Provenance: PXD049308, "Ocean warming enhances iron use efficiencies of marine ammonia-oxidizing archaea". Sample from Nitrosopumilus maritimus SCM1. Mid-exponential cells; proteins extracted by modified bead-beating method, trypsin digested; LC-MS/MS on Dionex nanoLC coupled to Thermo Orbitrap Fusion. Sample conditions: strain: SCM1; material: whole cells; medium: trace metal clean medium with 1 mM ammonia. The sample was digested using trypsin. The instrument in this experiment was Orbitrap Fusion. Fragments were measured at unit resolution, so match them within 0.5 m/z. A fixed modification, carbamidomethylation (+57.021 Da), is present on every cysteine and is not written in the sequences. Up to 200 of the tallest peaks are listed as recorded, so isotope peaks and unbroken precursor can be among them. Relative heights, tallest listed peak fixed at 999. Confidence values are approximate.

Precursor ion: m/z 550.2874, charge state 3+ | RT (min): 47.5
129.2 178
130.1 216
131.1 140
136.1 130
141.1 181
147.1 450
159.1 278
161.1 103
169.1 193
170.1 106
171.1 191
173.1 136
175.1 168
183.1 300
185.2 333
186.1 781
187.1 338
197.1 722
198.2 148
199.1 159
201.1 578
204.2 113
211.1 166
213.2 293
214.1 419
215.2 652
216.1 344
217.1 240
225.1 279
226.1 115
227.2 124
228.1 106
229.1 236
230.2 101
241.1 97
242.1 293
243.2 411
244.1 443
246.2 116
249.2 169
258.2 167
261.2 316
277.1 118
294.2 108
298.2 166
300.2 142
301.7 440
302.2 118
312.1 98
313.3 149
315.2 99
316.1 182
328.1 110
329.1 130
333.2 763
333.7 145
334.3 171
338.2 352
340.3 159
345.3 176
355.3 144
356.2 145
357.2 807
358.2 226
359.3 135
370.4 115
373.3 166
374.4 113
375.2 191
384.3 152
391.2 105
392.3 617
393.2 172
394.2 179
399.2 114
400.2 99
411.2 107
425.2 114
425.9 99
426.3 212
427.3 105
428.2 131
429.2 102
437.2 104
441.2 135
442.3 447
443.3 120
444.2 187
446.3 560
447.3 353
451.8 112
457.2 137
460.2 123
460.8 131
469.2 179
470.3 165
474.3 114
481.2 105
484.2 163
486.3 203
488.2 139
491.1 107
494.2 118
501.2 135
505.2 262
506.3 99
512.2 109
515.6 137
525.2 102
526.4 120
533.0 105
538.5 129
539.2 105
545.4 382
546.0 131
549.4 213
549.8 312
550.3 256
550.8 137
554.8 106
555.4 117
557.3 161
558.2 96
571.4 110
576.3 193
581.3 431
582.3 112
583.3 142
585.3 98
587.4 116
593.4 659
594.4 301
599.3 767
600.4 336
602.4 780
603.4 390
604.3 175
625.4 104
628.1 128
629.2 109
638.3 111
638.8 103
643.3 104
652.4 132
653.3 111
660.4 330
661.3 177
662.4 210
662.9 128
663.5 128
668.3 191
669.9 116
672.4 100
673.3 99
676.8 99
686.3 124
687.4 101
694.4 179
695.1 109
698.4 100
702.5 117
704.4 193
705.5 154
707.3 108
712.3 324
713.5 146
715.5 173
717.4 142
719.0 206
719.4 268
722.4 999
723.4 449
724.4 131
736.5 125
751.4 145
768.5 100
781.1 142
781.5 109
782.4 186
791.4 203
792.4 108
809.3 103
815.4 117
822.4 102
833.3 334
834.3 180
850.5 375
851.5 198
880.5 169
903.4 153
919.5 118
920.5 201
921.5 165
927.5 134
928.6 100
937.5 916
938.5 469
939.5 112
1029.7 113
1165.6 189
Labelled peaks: 147.1 y1, 333.2 y3, 446.3 y4, 593.4 y5, 722.4 y6, 850.5 y7, 425.9 y7²⁺, 937.5 y8, 1165.6 y10, 583.3 y10²⁺, 243.2 b2, 356.2 b3, 599.3 b5, 712.3 b6, 927.5 b8, 602.4 b10²⁺, 129.2 y1-H2O, 225.1 b2-H2O, 338.2 b3-H2O, 581.3 b5-H2O, 215.2 a2, 594.4 y5+i, 600.4 b5+i, 713.5 b6+i, 723.4 y6+i, 851.5 y7+i, 928.6 b8+i, 938.5 y8+i
Suggested sequence: EILQDISQEFLGEK, firm, 99%
Mods: none; Elemental formula: C73H117N17O26; Explained intensity: 27%; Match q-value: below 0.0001; Protein: Glucose-1-phosphate thymidyltransferase (Nmar_0124, A9A1Q3); Protein positions: 233-246; Measured neutral mass: 1647.840 Da; Residues the ladder does not order: E1-I2, G12-E13